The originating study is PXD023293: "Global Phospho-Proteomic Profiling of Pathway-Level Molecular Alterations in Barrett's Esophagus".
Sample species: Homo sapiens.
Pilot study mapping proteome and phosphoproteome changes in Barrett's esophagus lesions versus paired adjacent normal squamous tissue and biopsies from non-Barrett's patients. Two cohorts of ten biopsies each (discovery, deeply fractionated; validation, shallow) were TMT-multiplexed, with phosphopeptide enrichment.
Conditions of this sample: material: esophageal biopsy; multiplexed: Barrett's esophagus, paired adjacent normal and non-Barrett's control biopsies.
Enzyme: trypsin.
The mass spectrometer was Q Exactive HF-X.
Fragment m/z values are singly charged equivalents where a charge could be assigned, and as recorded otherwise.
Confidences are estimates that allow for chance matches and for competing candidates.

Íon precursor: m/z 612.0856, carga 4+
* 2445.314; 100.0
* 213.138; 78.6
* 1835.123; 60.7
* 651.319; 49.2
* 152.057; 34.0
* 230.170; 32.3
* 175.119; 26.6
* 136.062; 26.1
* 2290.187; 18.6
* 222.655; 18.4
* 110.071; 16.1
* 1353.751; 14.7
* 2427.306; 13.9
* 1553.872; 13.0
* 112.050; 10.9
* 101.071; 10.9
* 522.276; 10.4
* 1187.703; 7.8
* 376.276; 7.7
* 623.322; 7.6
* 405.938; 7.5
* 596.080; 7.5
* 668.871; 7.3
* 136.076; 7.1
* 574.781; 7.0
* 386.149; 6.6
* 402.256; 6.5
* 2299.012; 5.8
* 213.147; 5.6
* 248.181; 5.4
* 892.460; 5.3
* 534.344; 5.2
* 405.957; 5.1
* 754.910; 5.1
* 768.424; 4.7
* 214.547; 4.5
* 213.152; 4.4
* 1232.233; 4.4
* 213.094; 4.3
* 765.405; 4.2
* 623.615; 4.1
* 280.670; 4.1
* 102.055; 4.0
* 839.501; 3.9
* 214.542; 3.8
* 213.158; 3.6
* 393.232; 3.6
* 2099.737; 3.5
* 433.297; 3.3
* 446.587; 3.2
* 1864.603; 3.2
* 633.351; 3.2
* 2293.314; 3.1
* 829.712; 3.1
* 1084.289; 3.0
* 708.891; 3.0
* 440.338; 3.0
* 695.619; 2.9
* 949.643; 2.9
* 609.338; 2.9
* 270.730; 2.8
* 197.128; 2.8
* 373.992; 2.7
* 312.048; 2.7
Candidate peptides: {"(+229.16)-YEELQSLAGK(+229.16)HGDDLRR": "90%"}
Mods: a TMT 6/10/11-plex tag on the N-terminus and a TMT 6/10/11-plex tag on K10
Formula: C100[13C]8H175N29[15N]2O33
Backbone bonds with an ion: 7 of 16
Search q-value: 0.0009
Protein: Keratin, type II cytoskeletal 8 (KRT8, P05787)
Position in protein: 286-302
Species: Homo sapiens
Precursor neutral mass: 2444.313 Da
Stretches of unproven order: L4-Q5, S6-L7, A8-D14, L15-R16
Fragment ions:
* 2445.314; 100.0 precursor
* 213.138; 78.6 ?
* 1835.123; 60.7 ?
* 651.319; 49.2 b3
* 152.057; 34.0 ?
* 230.170; 32.3 whole tag
* 175.119; 26.6 y1
* 136.062; 26.1 ?
* 2290.187; 18.6 ?
* 222.655; 18.4 y3^2+
* 110.071; 16.1 imm(H)
* 1353.751; 14.7 y10
* 2427.306; 13.9 ?
* 1553.872; 13.0 y12
* 112.050; 10.9 ?
* 101.071; 10.9 imm(Q)
* 522.276; 10.4 b2
* 1187.703; 7.8 ?
* 376.276; 7.7 ?
* 623.322; 7.6 a3
* 405.938; 7.5 ?
* 596.080; 7.5 ?
* 668.871; 7.3 y10-NH3^2+
* 136.076; 7.1 imm(Y)
* 574.781; 7.0 ?
* 386.149; 6.6 ?
* 402.256; 6.5 ?
* 2299.012; 5.8 ?
* 213.147; 5.6 ?
* 248.181; 5.4 ?
* 892.460; 5.3 b5
* 534.344; 5.2 ?
* 405.957; 5.1 ?
* 754.910; 5.1 ?
* 768.424; 4.7 ?
* 214.547; 4.5 ?
* 213.152; 4.4 ?
* 1232.233; 4.4 ?
* 213.094; 4.3 ?
* 765.405; 4.2 ?
* 623.615; 4.1 ?
* 280.670; 4.1 ?
* 102.055; 4.0 imm(E)
* 839.501; 3.9 ?
* 214.542; 3.8 ?
* 213.158; 3.6 ?
* 393.232; 3.6 b1
* 2099.737; 3.5 ?
* 433.297; 3.3 ?
* 446.587; 3.2 ?
* 1864.603; 3.2 ?
* 633.351; 3.2 y9-NH3^2+
* 2293.314; 3.1 ?
* 829.712; 3.1 ?
* 1084.289; 3.0 ?
* 708.891; 3.0 ?
* 440.338; 3.0 ?
* 695.619; 2.9 ?
* 949.643; 2.9 ?
* 609.338; 2.9 ?
* 270.730; 2.8 ?
* 197.128; 2.8 ?
* 373.992; 2.7 ?
* 312.048; 2.7 ?